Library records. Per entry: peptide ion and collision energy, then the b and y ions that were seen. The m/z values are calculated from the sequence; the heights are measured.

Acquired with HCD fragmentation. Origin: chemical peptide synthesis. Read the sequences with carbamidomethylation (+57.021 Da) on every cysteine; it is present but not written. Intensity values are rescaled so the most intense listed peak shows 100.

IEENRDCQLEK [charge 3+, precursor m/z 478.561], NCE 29
147.113 7 y1
243.134 7 b2
276.155 4 y2
389.239 2 y3
523.222 2 b8++
531.753 10 y8++
596.275 49 y9++
660.796 100 y10++
677.329 3 y5
917.378 2 b7
1045.437 8 b8

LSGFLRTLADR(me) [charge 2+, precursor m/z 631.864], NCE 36
189.135 100 y1
201.123 17 b2
258.145 6 b3
304.162 6 y2
373.219 3 y6++
375.199 9 y3
405.213 8 b4
488.283 7 y4
531.806 7 y9++
575.322 8 y10++
589.330 23 y5
674.398 4 b6
959.567 8 b9
1074.594 73 b10

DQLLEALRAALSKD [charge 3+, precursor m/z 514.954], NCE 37
134.045 7 y1
244.093 100 b2
262.140 27 y2
349.172 18 y3
357.177 8 b3
437.261 4 y8++
462.256 4 y4
470.261 4 b4
472.780 17 y9++
537.301 19 y10++
593.843 29 y11++
604.330 3 y6
650.385 15 y12++
760.431 4 y7
873.515 4 y8
944.552 15 y9
1073.595 21 y10
1186.679 3 y11

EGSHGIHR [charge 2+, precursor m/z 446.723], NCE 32
175.119 60 y1
187.071 3 b2
310.175 44 y5++
312.178 26 y2
353.691 12 y6++
382.202 14 y7++
411.162 4 b4
425.262 15 y3
468.184 5 b5
482.283 100 y4
619.342 14 y5
706.374 8 y6
718.327 4 b7

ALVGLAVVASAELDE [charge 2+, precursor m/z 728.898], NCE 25
148.060 71 y1
185.128 18 b2
263.087 100 y2
284.197 19 b3
376.171 30 y3
454.302 24 b5
505.214 12 y4
525.340 50 b6
624.408 91 b7
663.283 13 y6
723.476 28 b8
734.320 26 y7
794.513 27 b9
833.389 47 y8
1081.625 40 b12

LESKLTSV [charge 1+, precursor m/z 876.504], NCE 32
205.118 5 y2
243.134 32 b2
306.166 2 y3
330.166 22 b3
458.261 34 b4
547.345 11 y5
571.345 100 b5
634.377 21 y6
672.393 40 b6
759.425 16 b7
763.420 5 y7

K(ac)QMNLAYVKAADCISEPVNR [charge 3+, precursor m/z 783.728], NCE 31
175.119 13 y1
299.171 100 b2
430.212 34 b3
485.283 69 y4
544.255 13 b4
595.324 4 b10++
614.326 13 y5
657.339 14 b5
680.338 30 y12++
701.358 73 y6
728.376 5 b6
729.872 20 y13++
811.404 21 y14++
814.442 20 y7
846.922 35 y15++
891.439 12 b7
903.464 6 y16++
960.486 25 y17++
974.472 58 y8
990.508 4 b8
1026.006 55 y18++
1089.499 34 y9
1090.035 5 y19++
1160.536 42 y10
1231.574 72 y11
1359.669 33 y12
1458.737 16 y13

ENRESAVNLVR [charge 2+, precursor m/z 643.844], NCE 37
175.119 100 y1
244.093 5 b2
274.187 15 y2
344.156 4 b6++
387.271 8 y3
400.194 15 b3
450.712 8 b8++
501.314 25 y4
507.254 2 b9++
522.301 6 y9++
529.237 5 b4
579.323 76 y10++
600.383 25 y5
616.269 1 b5
671.420 26 y6
687.306 20 b6
758.452 50 y7
786.374 24 b7
887.495 47 y8
900.417 54 b8
1013.501 22 b9
1112.569 14 b10

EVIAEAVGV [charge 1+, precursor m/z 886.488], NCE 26
175.108 1 y2
229.118 9 b2
274.176 3 y3
342.202 13 b3
345.213 2 y4
413.239 17 b4
474.256 4 y5
542.282 29 b5
545.293 4 y6
613.319 100 b6
658.377 2 y7
712.388 32 b7
769.409 10 b8

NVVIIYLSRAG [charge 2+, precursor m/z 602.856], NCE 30
147.076 3 y2
214.119 88 b2
303.178 10 y3
313.187 89 b3
390.210 18 y4
426.271 22 b4
503.294 21 y5
539.355 6 b5
666.357 71 y6
702.419 3 b6
779.441 92 y7
892.525 100 y8
991.594 77 y9
1058.636 3 b9

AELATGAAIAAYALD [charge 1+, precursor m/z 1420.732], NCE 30
314.171 13 b3
385.208 14 b4
486.256 8 b5
543.277 15 b6
614.314 52 b7
685.352 100 b8
798.436 50 b9
869.473 27 b10
940.510 14 b11
1103.573 10 b12

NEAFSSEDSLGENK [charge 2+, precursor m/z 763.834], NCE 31
147.113 3 y1
244.093 100 b2
261.156 13 y2
315.130 86 b3
390.198 3 y3
447.220 25 y4
462.198 6 b4
549.230 3 b5
560.304 6 y5
606.773 1 y11++
647.336 17 y6
762.363 14 y7
891.405 15 y8
978.437 34 y9
1065.469 84 y10
1212.538 58 y11
1283.575 38 y12